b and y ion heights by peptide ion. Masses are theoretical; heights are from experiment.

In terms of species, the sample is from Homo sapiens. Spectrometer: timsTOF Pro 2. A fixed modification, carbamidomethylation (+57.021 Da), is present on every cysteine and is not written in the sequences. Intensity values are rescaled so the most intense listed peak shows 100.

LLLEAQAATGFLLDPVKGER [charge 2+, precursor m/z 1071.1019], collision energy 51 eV
<peaks>
361.183(19) y3+
469.302(11) b4+
489.278(21) y4+
540.339(32) b5+
668.398(41) b6+
685.399(100) y6+
739.435(48) b7+
800.426(14) y7+
810.472(42) b8+
911.520(16) b9+
913.510(25) y8+
1026.594(18) y9+
1115.609(15) b11+
1173.663(22) y10+
1228.694(14) b12+
1230.684(15) y11+
1331.732(20) y12+
1402.769(13) y13+
1456.805(13) b14+
1473.806(13) y14+
1672.902(2) y16+
</peaks>

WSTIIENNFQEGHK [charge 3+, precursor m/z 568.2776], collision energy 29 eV
<peaks>
284.172(67) y2+
341.193(49) y3+
373.185(32) y6++
375.166(40) b3+
470.236(70) y4+
487.228(82) y8++
488.250(55) b4+
551.749(70) y9++
598.294(100) y5+
608.291(66) y10++
664.833(77) y11++
715.357(74) y12++
730.377(40) b6+
745.363(74) y6+
758.873(75) y13++
778.860(63) b13++
859.406(65) y7+
958.463(50) b8+
973.449(60) y8+
1102.491(40) y9+
1215.575(8) y10+
</peaks>

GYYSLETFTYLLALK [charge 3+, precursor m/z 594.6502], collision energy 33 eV
<peaks>
221.092(54) b2+
331.234(100) y3+
384.155(48) b3+
411.260(76) y7++
444.318(66) y4+
471.187(45) b4+
557.402(52) y5+
713.314(17) b6+
720.465(66) y6+
821.513(36) y7+
968.582(51) y8+
</peaks>

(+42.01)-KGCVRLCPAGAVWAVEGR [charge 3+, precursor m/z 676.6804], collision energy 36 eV
<peaks>
361.183(53) y3+
408.722(60) y7++
444.240(36) y8++
472.751(100) y9++
508.270(63) y10++
643.334(70) b5+
756.419(43) b6+
816.436(36) y7+
887.473(30) y8+
900.953(43) y16++
944.495(17) y9+
1013.502(26) b8+
1015.532(10) y10+
1084.539(39) b9+
1212.598(19) b11+
1311.666(6) b12+
</peaks>